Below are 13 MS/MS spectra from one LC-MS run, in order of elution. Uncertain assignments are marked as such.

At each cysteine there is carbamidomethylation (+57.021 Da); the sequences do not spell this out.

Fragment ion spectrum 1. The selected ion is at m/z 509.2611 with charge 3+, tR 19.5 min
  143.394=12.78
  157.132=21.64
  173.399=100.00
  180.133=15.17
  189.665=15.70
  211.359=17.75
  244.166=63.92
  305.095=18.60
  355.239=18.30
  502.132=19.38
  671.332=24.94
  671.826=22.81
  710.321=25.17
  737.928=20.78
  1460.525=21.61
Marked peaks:
- y2, 244.166
- y13 2+, 671.332
- a2, 157.132
Proposed peptides: {"ALVM[Oxidation]AAPHTATSDPK": 0.60}

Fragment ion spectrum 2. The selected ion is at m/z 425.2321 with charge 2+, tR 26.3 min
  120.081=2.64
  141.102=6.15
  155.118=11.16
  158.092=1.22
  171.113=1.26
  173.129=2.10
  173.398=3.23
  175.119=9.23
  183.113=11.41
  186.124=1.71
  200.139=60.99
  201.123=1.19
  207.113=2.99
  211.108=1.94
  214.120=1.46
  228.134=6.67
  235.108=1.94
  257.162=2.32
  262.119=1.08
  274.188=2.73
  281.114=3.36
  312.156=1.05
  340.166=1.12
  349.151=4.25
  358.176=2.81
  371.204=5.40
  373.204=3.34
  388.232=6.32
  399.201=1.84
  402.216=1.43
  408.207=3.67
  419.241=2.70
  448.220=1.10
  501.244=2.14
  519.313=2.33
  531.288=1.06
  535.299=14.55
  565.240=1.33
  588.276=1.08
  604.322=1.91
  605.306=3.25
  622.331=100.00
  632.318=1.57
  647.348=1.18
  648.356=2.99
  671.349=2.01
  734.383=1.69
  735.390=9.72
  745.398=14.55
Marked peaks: no assignments
Proposed peptides: no confident match

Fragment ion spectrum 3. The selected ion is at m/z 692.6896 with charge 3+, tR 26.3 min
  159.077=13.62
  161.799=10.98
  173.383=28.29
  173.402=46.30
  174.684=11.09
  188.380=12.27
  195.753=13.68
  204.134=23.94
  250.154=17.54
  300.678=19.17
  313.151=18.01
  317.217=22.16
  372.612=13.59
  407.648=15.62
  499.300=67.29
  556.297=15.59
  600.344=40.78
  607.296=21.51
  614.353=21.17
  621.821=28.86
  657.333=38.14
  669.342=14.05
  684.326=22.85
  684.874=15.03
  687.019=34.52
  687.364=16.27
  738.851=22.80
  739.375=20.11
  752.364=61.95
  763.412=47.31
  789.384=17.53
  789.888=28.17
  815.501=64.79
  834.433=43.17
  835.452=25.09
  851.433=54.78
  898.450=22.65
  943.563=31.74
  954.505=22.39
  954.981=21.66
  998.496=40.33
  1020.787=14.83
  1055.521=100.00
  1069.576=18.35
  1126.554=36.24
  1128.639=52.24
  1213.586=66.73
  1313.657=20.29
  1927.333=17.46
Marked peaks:
- y5, 499.300
- y5 2+, 250.154
- y6, 600.344
- y6 2+, 300.678
- y7, 763.412
- y8, 834.433
- b10 2+, 556.297
- b11 2+, 621.821
- b12, 1313.657
- b12 2+, 657.333
- b13 2+, 738.851
- b14 2+, 789.384
- p-NH3 3+, 687.019
- b14 2+ 13C, 789.888
Proposed peptides: {"APLKDRDDLSMAYTPGVAR": 0.90}
PTMs: none | Calculated mass: 2075.0470 Da | Backbone bonds with an ion: 5 of 18 | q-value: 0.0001 | From protein: NAD-dependent malic enzyme (FEAC_09470, A0A0D8FVD9) | Taxon: Ferrimicrobium acidiphilum
Looks chimeric with: TASAGFVNMTATSK, 2+, precursor 693.34. Ions: y7 752.364, y8 851.433, y9 998.496, y10 1055.521, y11 1126.554, y12 1213.586

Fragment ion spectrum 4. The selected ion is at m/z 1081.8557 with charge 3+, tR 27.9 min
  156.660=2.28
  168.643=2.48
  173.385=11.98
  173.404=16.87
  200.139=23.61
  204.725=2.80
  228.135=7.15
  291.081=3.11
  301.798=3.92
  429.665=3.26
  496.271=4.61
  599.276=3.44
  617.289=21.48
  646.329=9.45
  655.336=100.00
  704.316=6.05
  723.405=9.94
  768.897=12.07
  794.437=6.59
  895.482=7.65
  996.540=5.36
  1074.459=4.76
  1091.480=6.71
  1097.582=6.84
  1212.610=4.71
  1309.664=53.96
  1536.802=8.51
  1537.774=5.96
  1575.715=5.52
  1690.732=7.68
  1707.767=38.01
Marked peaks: no assignments
Proposed peptides: unidentified

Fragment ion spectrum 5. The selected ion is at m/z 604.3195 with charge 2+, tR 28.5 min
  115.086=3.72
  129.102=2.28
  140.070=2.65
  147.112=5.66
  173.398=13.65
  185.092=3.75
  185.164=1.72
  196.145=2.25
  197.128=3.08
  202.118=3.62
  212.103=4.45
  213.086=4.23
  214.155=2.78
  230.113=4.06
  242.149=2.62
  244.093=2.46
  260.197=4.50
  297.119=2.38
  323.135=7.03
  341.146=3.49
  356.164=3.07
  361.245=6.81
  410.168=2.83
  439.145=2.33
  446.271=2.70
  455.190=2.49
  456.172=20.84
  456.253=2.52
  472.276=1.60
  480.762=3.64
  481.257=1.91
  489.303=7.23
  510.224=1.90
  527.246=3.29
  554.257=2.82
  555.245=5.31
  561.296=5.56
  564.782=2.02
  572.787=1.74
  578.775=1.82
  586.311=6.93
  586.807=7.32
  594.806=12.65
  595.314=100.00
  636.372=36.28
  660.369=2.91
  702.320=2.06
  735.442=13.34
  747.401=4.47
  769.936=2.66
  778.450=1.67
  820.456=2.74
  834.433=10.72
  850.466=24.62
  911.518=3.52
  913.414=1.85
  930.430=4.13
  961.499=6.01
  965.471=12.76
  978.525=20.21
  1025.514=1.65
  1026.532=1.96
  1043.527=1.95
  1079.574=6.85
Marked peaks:
- y1, 147.112
- y2, 260.197
- y3, 361.245
- y4, 489.303
- y5, 636.372
- y6, 735.442
- y7, 850.466
- y8, 978.525
- y9, 1079.574
- b2, 230.113
- y1-H2O, 129.102
- y4-NH3, 472.276
- y8-NH3, 961.499
- y8-H2O 2+, 480.762
- y8-NH3 2+, 481.257
- b2-H2O, 212.103
- b2-NH3, 213.086
- b3-NH3, 341.146
- b4-H2O, 455.190
- b4-NH3, 456.172
- b5-H2O, 554.257
- b5-NH3, 555.245
- b8-H2O, 930.430
- a2, 202.118
- p-H2O 2+, 595.314
- internal-QD, 244.093
Proposed peptides: {"QTQDVFQTLK": 0.99}
PTMs: none | Calculated mass: 1206.6245 Da | Backbone bonds with an ion: 9 of 9 | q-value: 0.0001 | From protein: Isocitrate dehydrogenase [NADP] (icd1, A0A0D8FWG7) | Taxon: Ferrimicrobium acidiphilum
Looks chimeric with: QLMSSVDASLR, 2+, precursor 603.81. Ions: b2 242.149, y4 446.271, y5 561.296, y6 660.369, y7 747.401, y8 834.433, y9 965.471

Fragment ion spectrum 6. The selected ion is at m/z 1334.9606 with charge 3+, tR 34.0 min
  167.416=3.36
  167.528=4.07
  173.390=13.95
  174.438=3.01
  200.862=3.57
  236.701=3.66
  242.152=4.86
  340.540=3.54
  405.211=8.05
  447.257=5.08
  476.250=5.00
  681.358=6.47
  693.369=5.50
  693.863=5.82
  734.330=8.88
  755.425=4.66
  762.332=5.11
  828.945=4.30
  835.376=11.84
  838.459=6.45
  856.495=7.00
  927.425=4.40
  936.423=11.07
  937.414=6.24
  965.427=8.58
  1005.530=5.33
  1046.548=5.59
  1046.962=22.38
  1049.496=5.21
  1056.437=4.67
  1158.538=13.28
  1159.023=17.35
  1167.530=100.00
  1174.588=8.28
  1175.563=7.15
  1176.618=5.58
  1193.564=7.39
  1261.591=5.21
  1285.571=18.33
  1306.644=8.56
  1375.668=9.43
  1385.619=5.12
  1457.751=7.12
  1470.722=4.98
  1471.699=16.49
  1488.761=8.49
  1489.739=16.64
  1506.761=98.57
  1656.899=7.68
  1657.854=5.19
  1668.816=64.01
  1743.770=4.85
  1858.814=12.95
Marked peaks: no assignments
Proposed peptides: no reliable match

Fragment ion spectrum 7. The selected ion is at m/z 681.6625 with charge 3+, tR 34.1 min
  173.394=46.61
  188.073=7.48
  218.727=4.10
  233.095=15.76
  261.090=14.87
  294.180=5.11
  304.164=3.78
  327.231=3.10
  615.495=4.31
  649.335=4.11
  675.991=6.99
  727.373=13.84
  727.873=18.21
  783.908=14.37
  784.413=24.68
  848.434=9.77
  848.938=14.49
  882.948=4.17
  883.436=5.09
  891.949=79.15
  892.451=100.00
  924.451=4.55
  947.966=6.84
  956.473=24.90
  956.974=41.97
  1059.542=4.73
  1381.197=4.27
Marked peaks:
- y2, 294.180
- y12 2+, 727.373
- y13 2+, 783.908
- y14 2+, 848.434
- y15 2+, 891.949
- y16 2+, 956.473
- b2, 261.090
- y15-H2O 2+, 882.948
- y15-NH3 2+, 883.436
- y16-NH3 2+, 947.966
- a2, 233.095
- p-NH3 3+, 675.991
- y12 2+ 13C, 727.873
- y13 2+ 13C, 784.413
- y14 2+ 13C, 848.938
- y15 2+ 13C, 892.451
- y16 2+ 13C, 956.974
Proposed peptides: {"MESEIYRPLGLTDDEFK": 0.90}
PTMs: none | Calculated mass: 2041.9667 Da | Backbone bonds with an ion: 6 of 16 | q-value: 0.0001 | From protein: Phosphoribosylformylglycinamidine synthase subunit PurL (purL, A0A0D8FVE9) | Taxon: Ferrimicrobium acidiphilum

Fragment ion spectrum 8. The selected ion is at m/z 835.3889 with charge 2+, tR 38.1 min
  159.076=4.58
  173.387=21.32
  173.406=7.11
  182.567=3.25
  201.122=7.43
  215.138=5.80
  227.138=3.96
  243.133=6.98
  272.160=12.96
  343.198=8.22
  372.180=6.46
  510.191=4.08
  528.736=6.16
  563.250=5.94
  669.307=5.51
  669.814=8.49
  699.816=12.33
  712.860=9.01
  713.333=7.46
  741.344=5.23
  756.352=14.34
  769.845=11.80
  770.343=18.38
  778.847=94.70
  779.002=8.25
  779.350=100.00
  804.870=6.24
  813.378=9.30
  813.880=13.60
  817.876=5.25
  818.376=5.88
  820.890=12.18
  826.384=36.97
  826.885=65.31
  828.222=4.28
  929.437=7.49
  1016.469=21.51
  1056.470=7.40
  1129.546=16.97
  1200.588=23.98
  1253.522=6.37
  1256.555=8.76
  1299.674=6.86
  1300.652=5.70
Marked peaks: no assignments
Proposed peptides: none found

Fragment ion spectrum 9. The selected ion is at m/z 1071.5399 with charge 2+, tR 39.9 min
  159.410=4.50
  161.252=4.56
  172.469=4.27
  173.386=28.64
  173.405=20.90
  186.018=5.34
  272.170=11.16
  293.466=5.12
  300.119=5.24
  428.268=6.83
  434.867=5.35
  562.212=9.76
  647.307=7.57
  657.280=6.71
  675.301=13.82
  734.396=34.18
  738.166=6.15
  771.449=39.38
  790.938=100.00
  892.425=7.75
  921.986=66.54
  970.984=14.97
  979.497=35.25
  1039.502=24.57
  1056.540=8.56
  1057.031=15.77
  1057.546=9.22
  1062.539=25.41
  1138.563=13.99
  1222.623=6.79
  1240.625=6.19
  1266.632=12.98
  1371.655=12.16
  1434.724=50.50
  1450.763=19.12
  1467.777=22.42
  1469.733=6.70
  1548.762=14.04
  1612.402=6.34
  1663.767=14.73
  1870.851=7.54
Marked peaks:
- y2, 272.170
- y3, 428.268
- y6, 771.449
- y12, 1467.777
- y12 2+, 734.396
- y13 2+, 790.938
- y15 2+, 921.986
- y16 2+, 979.497
- b3, 300.119
- b5, 562.212
- b6, 675.301
- y10-NH3, 1240.625
- y12-NH3, 1450.763
- y16-NH3 2+, 970.984
- a6, 647.307
- p-H2O 2+, 1062.539
Proposed peptides: {"SPDFDLPIEELDLTERPR": 0.90}
PTMs: none | Calculated mass: 2141.0641 Da | Backbone bonds with an ion: 7 of 17 | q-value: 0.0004 | From protein: DNA-directed RNA polymerase subunit alpha (rpoA, A0A0D8FWV2) | Taxon: Ferrimicrobium acidiphilum

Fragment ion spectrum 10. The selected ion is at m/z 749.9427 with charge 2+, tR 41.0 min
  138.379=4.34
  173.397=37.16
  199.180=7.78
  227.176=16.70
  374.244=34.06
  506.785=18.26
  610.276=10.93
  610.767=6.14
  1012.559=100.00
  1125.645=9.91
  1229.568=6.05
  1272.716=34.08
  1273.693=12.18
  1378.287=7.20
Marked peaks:
- y8, 1012.559
- y8 2+, 506.785
- y9, 1125.645
- y10, 1272.716
- b2, 227.176
- b3, 374.244
- a2, 199.180
Proposed peptides: {"IIFLPVDLHYLR": 0.90}
PTMs: none | Calculated mass: 1497.8708 Da | Backbone bonds with an ion: 3 of 11 | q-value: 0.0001 | From protein: N-acetylglucosaminyl-diphospho-decaprenol L-rhamnosyltransferase (wbbL3, A0A0D8FVD5) | Taxon: Ferrimicrobium acidiphilum

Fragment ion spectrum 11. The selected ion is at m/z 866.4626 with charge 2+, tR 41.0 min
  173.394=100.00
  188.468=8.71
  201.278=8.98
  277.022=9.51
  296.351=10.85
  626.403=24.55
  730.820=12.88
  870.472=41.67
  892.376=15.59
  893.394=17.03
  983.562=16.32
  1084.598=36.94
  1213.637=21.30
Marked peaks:
- y5, 626.403
- y7, 870.472
- y8, 983.562
- y9, 1084.598
- y10, 1213.637
Proposed peptides: {"LYELETLEDPLLQR": 0.90}
PTMs: none | Calculated mass: 1730.9091 Da | Backbone bonds with an ion: 5 of 13 | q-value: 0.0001 | From protein: AFG1-like ATPase (FEAC_00760, A0A0D8FYH3) | Taxon: Ferrimicrobium acidiphilum

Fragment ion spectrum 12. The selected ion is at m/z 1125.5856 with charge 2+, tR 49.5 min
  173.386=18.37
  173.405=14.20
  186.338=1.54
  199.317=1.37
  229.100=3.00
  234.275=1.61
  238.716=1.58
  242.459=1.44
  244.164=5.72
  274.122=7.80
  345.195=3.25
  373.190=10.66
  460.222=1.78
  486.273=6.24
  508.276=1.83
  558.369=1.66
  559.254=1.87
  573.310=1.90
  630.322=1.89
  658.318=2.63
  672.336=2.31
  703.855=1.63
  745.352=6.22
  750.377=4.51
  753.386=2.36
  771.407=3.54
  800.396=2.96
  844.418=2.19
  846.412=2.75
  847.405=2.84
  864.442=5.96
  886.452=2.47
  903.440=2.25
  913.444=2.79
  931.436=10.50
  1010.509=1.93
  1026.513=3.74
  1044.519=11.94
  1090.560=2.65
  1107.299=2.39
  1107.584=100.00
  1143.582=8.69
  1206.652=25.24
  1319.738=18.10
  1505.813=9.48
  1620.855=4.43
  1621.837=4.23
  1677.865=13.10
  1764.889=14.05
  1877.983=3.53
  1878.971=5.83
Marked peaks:
- y2, 244.164
- y4, 508.276
- y6, 750.377
- y9, 1107.584
- y10, 1206.652
- y11, 1319.738
- y12, 1505.813
- y13, 1620.855
- y14, 1677.865
- y15, 1764.889
- y16, 1877.983
- b3, 274.122
- b4, 373.190
- b5, 486.273
- b6, 573.310
- b7, 630.322
- b8, 745.352
- b9, 931.436
- b10, 1044.519
- b11, 1143.582
- y9-NH3, 1090.560
- b10-H2O, 1026.513
- a4, 345.195
- a9, 903.440
- y16 13C, 1878.971
Proposed peptides: {"AAMVLSGDWLVPFLNQTYPK": 0.99}
PTMs: none | Calculated mass: 2249.1555 Da | Backbone bonds with an ion: 12 of 19 | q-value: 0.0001 | From protein: Multiple sugar-binding protein (msmE, A0A0D8FU92) | Taxon: Ferrimicrobium acidiphilum

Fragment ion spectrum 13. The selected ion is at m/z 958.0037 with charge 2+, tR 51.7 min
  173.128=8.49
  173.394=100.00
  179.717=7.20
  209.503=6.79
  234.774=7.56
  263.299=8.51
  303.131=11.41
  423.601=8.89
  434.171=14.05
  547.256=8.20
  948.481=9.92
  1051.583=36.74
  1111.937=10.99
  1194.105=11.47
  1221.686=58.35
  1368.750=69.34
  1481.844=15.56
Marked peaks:
- y9, 1051.583
- y11, 1221.686
- y12, 1368.750
- y13, 1481.844
- b3, 303.131
- b4, 434.171
- b5, 547.256
Proposed peptides: {"SSQMIFGIAETIVYLSR": 0.90}
PTMs: none | Calculated mass: 1913.9921 Da | Backbone bonds with an ion: 5 of 16 | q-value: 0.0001 | From protein: Ureidoglycolate lyase (FEAC_00460, A0A0D8FY25) | Taxon: Ferrimicrobium acidiphilum

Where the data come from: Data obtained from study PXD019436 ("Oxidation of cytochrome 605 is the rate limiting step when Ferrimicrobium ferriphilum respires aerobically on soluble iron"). Source organism: Ferrimicrobium acidiphilum DSM 19497. Conditions of this sample: run type: fraction series; strain: DSM 19497; material: cells; fraction: basic reverse phase fraction 08. Proteins were subjected to digestion with trypsin. The instrument was Orbitrap Fusion, and the fragmentation method was HCD.